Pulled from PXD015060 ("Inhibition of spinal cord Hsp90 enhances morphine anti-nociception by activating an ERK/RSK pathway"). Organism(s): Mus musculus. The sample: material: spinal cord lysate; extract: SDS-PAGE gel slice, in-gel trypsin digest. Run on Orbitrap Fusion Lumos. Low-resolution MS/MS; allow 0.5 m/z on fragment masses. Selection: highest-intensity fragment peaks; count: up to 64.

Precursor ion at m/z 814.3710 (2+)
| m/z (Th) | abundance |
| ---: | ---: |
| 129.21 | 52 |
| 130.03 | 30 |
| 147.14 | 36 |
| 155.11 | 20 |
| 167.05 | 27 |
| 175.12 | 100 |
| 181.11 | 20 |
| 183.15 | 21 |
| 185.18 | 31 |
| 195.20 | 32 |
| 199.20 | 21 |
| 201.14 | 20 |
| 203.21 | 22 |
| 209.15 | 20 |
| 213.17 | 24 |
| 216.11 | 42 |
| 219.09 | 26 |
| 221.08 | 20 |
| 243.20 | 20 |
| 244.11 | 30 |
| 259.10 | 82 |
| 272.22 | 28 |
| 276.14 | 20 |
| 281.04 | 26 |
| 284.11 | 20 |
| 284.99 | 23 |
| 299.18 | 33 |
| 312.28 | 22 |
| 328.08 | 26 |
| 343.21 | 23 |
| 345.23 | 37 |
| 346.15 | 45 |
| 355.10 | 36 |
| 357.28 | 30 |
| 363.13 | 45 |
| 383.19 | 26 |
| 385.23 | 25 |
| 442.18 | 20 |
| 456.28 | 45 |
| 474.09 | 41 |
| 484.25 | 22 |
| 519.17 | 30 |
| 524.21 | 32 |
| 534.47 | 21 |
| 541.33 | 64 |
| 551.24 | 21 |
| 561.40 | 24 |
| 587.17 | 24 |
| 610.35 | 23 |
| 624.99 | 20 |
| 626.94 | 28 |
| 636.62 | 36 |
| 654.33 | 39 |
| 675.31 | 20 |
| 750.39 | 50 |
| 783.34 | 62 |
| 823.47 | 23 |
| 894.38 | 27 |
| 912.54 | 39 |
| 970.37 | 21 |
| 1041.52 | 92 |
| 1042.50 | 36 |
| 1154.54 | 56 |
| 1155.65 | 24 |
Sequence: (-17.03)-QM(+15.99)SQLEEELGTAHR - confident, 99%
Calculated monoisotopic mass: 1626.7308 Da | Mass error: -2.0 ppm | Residues the ladder does not order: Q1-M2
Explained peaks: 175.12 y1 | 259.10 b2 | 312.28 y2 | 328.08 b3-H2O | 346.15 b3 | 383.19 y3 | 474.09 b4 | 484.25 y4 | 541.33 y5 | 587.17 b5 | 654.33 y6 | 783.34 y7 | 912.54 y8 | 1041.52 y9 | 1042.50 y9 M+1 | 1154.54 y10 | 1155.65 y10 M+1